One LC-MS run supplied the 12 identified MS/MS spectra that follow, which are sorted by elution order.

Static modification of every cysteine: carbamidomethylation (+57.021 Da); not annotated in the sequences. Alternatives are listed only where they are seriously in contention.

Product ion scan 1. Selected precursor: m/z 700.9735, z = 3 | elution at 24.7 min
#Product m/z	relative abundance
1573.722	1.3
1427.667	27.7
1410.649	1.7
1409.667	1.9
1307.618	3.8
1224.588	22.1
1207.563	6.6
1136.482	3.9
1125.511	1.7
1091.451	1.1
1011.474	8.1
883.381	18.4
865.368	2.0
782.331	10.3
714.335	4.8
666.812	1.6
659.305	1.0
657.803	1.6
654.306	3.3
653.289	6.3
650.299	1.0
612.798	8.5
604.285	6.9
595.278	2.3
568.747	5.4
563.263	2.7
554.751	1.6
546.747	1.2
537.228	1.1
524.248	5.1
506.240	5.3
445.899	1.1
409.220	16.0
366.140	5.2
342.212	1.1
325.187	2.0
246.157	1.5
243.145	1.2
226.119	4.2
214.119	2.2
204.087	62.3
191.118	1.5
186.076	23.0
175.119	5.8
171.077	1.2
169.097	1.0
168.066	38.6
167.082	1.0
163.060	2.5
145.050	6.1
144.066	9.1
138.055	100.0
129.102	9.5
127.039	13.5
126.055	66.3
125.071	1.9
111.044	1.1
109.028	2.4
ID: VN[Glycan:HexNAc2Hex2Fuc1]KTEEDYAR (90%)
Taxon: Mus musculus
Fragment assignments: 138.06: HexNAc fragment, 144.07: HexNAc fragment, 168.07: HexNAc-2H2O, 175.12: y1, 186.08: HexNAc-H2O, 204.09: HexNAc, 214.12: b2, 243.15: int. NK, 246.16: y2, 325.19: b3-NH3, 342.21: b3, 366.14: HexHexNAc, 409.22: y3, 506.24: y8++, 524.25: y4, 554.75: y9-NH3++, 563.26: y9++, 612.80: Y0++, 653.29: y5, 714.34: Y1++, 782.33: y6, 865.37: y7-H2O, 883.38: y7, 1011.47: y8, 1125.51: y9, 1224.59: Y0, 1427.67: Y1, 1573.72: Y1+Fuc

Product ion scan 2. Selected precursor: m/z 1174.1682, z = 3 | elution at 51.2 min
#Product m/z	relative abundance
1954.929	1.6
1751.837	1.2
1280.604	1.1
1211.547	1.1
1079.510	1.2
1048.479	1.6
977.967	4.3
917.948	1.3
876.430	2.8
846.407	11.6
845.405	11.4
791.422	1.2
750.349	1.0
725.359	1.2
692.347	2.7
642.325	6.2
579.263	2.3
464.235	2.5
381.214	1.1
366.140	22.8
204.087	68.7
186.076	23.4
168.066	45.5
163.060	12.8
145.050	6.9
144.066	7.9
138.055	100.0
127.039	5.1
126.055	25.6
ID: KTNQSCELVIDSTEK with an N-glycan of about 1769 Da, composition not settled (90%)
Fragment assignments: 138.06: HexNAc fragment, 144.07: HexNAc fragment, 168.07: HexNAc-2H2O, 186.08: HexNAc-H2O, 204.09: HexNAc, 366.14: HexHexNAc, 464.24: y4, 579.26: y5, 692.35: y6, 791.42: y7, 876.43: Y0++, 977.97: Y1++, 1079.51: Y2++, 1280.60: y11, 1751.84: Y0, 1954.93: Y1

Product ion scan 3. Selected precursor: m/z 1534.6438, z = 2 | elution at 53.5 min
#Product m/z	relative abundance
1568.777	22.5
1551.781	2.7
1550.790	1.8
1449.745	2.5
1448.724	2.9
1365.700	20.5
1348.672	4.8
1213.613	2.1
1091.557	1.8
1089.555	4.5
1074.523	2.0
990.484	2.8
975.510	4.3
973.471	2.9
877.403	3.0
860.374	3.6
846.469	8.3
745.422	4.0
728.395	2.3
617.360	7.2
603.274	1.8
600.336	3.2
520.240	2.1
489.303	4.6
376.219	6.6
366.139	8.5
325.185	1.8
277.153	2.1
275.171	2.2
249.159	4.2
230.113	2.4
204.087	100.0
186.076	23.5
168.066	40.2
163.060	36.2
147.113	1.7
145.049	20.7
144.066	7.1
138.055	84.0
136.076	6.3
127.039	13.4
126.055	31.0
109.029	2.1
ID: YLN[Glycan:HexNAc2Hex8]ETQQLTQK (90%)
Taxon: Mus musculus
Fragment assignments: 136.08: Imm-Y, 138.06: HexNAc fragment, 144.07: HexNAc fragment, 147.11: y1, 168.07: HexNAc-2H2O, 186.08: HexNAc-H2O, 204.09: HexNAc, 230.11: int. TQ, 249.16: a2, 275.17: y2, 277.15: b2, 366.14: HexHexNAc, 376.22: y3, 489.30: y4, 520.24: b4, 600.34: y5-NH3, 603.27: b5-H2O, 617.36: y5, 728.40: y6-NH3, 745.42: y6, 846.47: y7, 860.37: b7-NH3, 877.40: b7, 973.47: b8-NH3, 975.51: y8, 990.48: b8, 1089.56: y9, 1365.70: Y0, 1568.78: Y1

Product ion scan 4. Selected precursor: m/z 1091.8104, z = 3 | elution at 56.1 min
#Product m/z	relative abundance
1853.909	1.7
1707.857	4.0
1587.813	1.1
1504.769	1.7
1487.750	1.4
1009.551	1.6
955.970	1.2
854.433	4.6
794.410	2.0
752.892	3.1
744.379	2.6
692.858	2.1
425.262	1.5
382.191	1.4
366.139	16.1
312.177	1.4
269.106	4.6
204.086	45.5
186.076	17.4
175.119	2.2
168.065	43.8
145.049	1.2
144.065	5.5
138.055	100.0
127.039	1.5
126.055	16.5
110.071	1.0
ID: MHLN[Glycan:HexNAc4Hex5Fuc1]GSNVQVLHR (90%)
Taxon: Mus musculus
Fragment assignments: 110.07: Imm-H, 138.06: HexNAc fragment, 144.07: HexNAc fragment, 168.07: HexNAc-2H2O, 175.12: y1, 186.08: HexNAc-H2O, 204.09: HexNAc, 269.11: b2, 312.18: y2, 366.14: HexHexNAc, 382.19: b3, 425.26: y3, 752.89: Y0++, 854.43: Y1++, 955.97: Y2++, 1009.55: y9, 1504.77: Y0, 1707.86: Y1, 1853.91: Y1+Fuc

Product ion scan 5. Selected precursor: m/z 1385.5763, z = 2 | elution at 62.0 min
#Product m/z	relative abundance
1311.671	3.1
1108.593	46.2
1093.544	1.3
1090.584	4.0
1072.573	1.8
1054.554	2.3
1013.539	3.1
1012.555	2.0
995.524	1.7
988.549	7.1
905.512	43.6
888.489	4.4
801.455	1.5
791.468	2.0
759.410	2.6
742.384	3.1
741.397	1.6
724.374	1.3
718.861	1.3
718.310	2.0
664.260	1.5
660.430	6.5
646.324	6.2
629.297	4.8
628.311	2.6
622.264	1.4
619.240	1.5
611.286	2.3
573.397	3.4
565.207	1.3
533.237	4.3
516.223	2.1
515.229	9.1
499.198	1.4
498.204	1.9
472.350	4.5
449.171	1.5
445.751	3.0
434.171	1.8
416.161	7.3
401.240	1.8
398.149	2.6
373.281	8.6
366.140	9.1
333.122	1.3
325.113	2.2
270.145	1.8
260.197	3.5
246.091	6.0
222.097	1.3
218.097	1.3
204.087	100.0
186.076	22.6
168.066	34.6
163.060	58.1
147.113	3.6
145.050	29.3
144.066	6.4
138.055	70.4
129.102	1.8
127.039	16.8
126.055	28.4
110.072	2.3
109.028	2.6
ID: N[Glycan:HexNAc2Hex9]MSTVLLK (90%)
Taxon: Mus musculus
Fragment assignments: 129.10: y1-H2O, 138.06: HexNAc fragment, 144.07: HexNAc fragment, 147.11: y1, 168.07: HexNAc-2H2O, 186.08: HexNAc-H2O, 204.09: HexNAc, 218.10: a2, 246.09: b2, 260.20: y2, 333.12: b3, 366.14: HexHexNAc, 373.28: y3, 401.24: int. STVL, 416.16: b4-H2O, 434.17: b4, 472.35: y4, 515.23: b5-H2O, 533.24: b5, 573.40: y5, 628.31: b6-H2O, 629.30: b6-NH3, 646.32: b6, 660.43: y6, 741.40: b7-H2O, 742.38: b7-NH3, 759.41: b7, 791.47: y7, 905.51: Y0, 1108.59: Y1, 1311.67: Y2

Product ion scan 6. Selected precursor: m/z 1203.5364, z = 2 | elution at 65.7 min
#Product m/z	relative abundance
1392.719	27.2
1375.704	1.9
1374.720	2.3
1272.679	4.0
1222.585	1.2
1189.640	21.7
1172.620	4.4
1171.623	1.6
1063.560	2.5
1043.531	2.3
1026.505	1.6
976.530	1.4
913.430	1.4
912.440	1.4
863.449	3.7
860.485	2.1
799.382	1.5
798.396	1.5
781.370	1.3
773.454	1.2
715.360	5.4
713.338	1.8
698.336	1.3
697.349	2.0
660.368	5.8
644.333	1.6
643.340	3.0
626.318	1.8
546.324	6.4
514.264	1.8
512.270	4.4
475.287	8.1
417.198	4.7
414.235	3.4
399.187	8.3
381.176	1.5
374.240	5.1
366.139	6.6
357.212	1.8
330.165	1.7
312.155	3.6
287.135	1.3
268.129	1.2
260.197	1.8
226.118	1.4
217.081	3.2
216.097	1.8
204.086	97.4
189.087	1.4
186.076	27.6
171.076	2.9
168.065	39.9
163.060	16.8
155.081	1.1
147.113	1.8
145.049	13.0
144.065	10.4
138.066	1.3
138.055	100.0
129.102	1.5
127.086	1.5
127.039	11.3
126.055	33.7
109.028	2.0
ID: DTLSIN[Glycan:HexNAc2Hex5]ATNIK (90%)
Taxon: Mus musculus
Fragment assignments: 129.10: y1-H2O, 138.06: HexNAc fragment, 144.07: HexNAc fragment, 147.11: y1, 168.07: HexNAc-2H2O, 186.08: HexNAc-H2O, 189.09: a2, 204.09: HexNAc, 216.10: int. TN, 217.08: b2, 260.20: y2, 287.14: int. NAT, 312.16: b3-H2O, 330.17: b3, 357.21: y3-NH3, 366.14: HexHexNAc, 374.24: y3, 399.19: b4-H2O, 417.20: b4, 475.29: y4, 512.27: b5-H2O, 546.32: y5, 626.32: b6-H2O, 643.34: y6-NH3, 660.37: y6, 697.35: b7-H2O, 698.34: b7-NH3, 715.36: b7, 773.45: y7, 798.40: b8-H2O, 799.38: b8-NH3, 860.49: y8, 912.44: b9-H2O, 913.43: b9-NH3, 1026.51: b10-NH3, 1043.53: b10, 1189.64: Y0, 1392.72: Y1

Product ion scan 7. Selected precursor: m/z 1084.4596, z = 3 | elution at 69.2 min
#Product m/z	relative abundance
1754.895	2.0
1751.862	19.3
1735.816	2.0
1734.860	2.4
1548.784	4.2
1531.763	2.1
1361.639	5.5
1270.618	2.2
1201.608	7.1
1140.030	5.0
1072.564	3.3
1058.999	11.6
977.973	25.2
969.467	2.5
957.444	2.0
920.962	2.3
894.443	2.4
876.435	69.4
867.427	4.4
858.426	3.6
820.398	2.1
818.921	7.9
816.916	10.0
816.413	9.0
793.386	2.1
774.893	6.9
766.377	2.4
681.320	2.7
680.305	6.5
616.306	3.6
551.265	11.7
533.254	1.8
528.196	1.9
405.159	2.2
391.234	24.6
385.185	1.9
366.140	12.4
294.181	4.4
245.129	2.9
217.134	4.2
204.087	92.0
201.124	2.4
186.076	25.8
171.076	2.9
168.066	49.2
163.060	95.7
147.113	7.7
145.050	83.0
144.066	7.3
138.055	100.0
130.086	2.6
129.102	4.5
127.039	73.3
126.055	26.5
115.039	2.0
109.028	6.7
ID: DIGRN[Glycan:HexNAc2Hex8]VTIECPFK (90%)
Taxon: Mus musculus
Fragment assignments: 129.10: y1-H2O, 130.09: y1-NH3, 138.06: HexNAc fragment, 144.07: HexNAc fragment, 147.11: y1, 168.07: HexNAc-2H2O, 186.08: HexNAc-H2O, 201.12: a2, 204.09: HexNAc, 217.13: int. PF-CO, 245.13: int. PF, 294.18: y2, 366.14: HexHexNAc, 391.23: y3, 405.16: int. CPF, 528.20: Hex2HexNAc, 533.25: y4-H2O, 551.27: y4, 680.31: y5, 774.89: Y0++, 793.39: y6, 876.44: y7-H2O, 894.44: y7, 977.97: Y2++, 1059.00: Y3++, 1140.03: Y4++, 1548.78: Y0, 1751.86: Y1

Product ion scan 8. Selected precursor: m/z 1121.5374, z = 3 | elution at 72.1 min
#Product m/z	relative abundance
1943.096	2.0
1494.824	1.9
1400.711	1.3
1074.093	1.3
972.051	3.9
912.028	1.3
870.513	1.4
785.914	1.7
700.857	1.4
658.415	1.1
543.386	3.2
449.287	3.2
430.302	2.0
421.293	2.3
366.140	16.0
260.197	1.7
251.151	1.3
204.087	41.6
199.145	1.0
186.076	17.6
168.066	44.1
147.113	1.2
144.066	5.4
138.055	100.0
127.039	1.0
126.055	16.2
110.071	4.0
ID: VVLHPN[Glycan:HexNAc4Hex5]HSVVDIGLIK (90%)
Taxon: Mus musculus
Fragment assignments: 110.07: Imm-H, 138.06: HexNAc fragment, 144.07: HexNAc fragment, 147.11: y1, 168.07: HexNAc-2H2O, 186.08: HexNAc-H2O, 199.15: b2, 204.09: HexNAc, 251.15: int. LH, 260.20: y2, 366.14: HexHexNAc, 421.29: a4, 430.30: y4, 449.29: b4, 543.39: y5, 658.42: y6, 870.51: Y0++, 972.05: Y1++, 1943.10: Y1

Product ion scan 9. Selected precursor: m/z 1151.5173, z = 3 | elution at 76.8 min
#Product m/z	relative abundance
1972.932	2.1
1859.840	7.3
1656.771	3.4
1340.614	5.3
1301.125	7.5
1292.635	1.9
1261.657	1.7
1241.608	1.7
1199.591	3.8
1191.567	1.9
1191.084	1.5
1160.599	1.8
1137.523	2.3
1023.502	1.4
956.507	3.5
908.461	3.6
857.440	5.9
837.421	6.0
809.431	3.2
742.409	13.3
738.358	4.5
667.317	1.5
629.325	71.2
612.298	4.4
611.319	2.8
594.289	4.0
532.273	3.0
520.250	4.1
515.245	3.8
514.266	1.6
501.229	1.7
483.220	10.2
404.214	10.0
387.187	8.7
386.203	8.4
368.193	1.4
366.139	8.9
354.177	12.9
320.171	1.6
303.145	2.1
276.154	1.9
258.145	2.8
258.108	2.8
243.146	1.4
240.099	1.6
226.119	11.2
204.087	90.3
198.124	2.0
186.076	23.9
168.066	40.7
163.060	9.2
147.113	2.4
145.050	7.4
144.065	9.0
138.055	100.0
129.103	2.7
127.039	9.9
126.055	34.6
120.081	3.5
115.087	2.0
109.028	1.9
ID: YRAEFAVAN[Glycan:HexNAc2Hex4]DTGFVDIPQQEK (90%)
Taxon: Mus musculus
Fragment assignments: 120.08: Imm-F, 129.10: y1-H2O, 138.06: HexNAc fragment, 144.07: HexNAc fragment, 147.11: y1, 168.07: HexNAc-2H2O, 186.08: HexNAc-H2O, 198.12: int. PQ-CO, 204.09: HexNAc, 226.12: int. PQ, 240.10: int. QE-H2O, 258.11: int. QE, 258.15: y2-H2O, 276.15: y2, 303.15: b2-NH3, 320.17: b2, 354.18: int. PQQ, 366.14: HexHexNAc, 386.20: y3-H2O, 387.19: y3-NH3, 404.21: y3, 483.22: int. PQQE, 514.27: y4-H2O, 515.25: y4-NH3, 520.25: b4, 532.27: y4, 611.32: y5-H2O, 612.30: y5-NH3, 629.33: y5, 667.32: b5, 738.36: b6, 742.41: y6, 809.43: a7, 837.42: b7, 857.44: y7, 908.46: b8, 956.51: y8, 1137.52: b10, 1160.60: y10, 1199.59: Y0++, 1261.66: y11, 1301.13: Y1++, 1656.77: b15

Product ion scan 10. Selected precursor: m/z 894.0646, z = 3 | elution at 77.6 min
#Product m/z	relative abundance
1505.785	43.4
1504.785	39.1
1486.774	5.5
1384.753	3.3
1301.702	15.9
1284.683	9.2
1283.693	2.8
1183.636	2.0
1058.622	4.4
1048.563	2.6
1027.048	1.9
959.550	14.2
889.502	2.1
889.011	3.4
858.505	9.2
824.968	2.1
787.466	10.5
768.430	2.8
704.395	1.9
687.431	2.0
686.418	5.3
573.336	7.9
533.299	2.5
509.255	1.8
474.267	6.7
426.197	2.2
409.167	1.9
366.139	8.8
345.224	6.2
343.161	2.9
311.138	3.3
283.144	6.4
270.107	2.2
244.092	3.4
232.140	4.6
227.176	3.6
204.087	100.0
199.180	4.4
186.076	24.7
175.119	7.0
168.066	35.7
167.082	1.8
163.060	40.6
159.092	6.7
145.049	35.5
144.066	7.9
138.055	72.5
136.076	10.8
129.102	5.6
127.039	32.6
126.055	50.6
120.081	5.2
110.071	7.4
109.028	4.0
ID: EN[Glycan:HexNAc2Hex6]VTATLVELGR (90%)
Fragment assignments: 138.06: HexNAc fragment, 144.07: HexNAc fragment, 168.07: HexNAc-2H2O, 175.12: y1, 186.08: HexNAc-H2O, 204.09: HexNAc, 232.14: y2, 244.09: b2, 343.16: b3, 345.22: y3, 366.14: HexHexNAc, 426.20: b4-H2O, 474.27: y4, 573.34: y5, 686.42: y6, 787.47: y7, 858.51: y8, 959.55: y9, 1058.62: y10, 1301.70: Y0, 1504.79: Y1, 1505.79: Y1 isotope

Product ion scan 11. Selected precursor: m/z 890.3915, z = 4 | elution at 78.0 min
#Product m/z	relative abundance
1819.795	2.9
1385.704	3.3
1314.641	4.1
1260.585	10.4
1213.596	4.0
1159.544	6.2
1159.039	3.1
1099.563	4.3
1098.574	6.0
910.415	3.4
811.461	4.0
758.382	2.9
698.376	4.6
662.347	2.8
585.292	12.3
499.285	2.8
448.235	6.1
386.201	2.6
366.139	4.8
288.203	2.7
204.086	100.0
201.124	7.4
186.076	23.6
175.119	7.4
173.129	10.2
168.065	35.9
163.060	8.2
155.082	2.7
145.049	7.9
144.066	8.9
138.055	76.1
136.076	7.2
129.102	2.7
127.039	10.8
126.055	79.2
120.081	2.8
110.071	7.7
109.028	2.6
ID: TVANLSGCEATDSEALIHCLR plus an N-glycan near 1241 Da; its composition is open (90%)
Fragment assignments: 110.07: Imm-H, 138.06: HexNAc fragment, 144.07: HexNAc fragment, 168.07: HexNAc-2H2O, 173.13: a2, 175.12: y1, 186.08: HexNAc-H2O, 201.12: b2, 204.09: HexNAc, 288.20: y2, 366.14: HexHexNAc, 386.20: b4, 448.24: y3, 499.29: b5, 585.29: y4, 698.38: y5, 811.46: y6, 1098.57: y9, 1159.04: Y0++, 1159.54: Y0++ isotope, 1213.60: y10, 1260.59: Y1++, 1314.64: y11, 1385.70: y12

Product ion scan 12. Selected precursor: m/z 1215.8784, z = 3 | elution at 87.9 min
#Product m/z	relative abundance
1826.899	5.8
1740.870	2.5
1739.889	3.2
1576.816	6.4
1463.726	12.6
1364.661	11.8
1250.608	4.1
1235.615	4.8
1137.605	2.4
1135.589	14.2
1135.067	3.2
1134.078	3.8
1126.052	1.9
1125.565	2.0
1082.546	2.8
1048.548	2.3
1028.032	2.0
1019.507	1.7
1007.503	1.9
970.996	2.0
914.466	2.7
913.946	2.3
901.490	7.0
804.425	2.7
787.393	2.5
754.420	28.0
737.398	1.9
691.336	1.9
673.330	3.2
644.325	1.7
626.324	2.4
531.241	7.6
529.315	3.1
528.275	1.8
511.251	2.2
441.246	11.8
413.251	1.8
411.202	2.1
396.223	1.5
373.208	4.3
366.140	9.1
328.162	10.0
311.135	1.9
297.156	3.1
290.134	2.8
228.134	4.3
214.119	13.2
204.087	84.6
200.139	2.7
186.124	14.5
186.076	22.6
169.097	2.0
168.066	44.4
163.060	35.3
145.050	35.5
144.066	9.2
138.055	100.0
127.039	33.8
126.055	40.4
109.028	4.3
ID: NVNISYIVNDSFFPQRPEK with an N-glycan of composition HexNAc2Hex6 (+1378.476 Da) (unlocalised) (90%)
Fragment assignments: 138.06: HexNAc fragment, 144.07: HexNAc fragment, 168.07: HexNAc-2H2O, 186.08: HexNAc-H2O, 186.12: a2, 200.14: int. NI-CO, 204.09: HexNAc, 214.12: b2, 228.13: int. NI, 311.14: b3-NH3, 328.16: b3, 366.14: HexHexNAc, 373.21: y3, 413.25: a4, 441.25: b4, 511.25: b5-NH3, 528.28: b5, 673.33: b6-H2O, 691.34: b6, 737.40: y6-NH3, 754.42: y6, 787.39: b7-NH3, 804.43: b7, 901.49: y7, 1048.55: y8, 1134.08: Y0++, 1135.59: y9, 1235.62: Y1++, 1250.61: y10, 1364.66: y11, 1463.73: y12, 1576.82: y13, 1739.89: y14, 1826.90: y15

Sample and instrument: The sample material stems from Mus musculus. The study maps site-specific N-glycoforms across six mouse tissues (kidney, liver, pancreas, spleen, stomach, testis) to compare glycan heterogeneity between tissues. It uses an MS1-based glycopeptide detection method (Glyco-RIDGE). Glycopeptides were desialylated and some were fractionated on reversed-phase (ODS) before LC-MS. Tissue proteins digested, glycopeptides enriched and desialylated (sialidase), optionally fractionated on ODS; analysed on monolithic column nanoLC with LTQ Orbitrap Velos, data-dependent HCD. Sample details: material: liver. The protein sample was treated with trypsin for digestion. The spectra were recorded on LTQ Orbitrap Velos.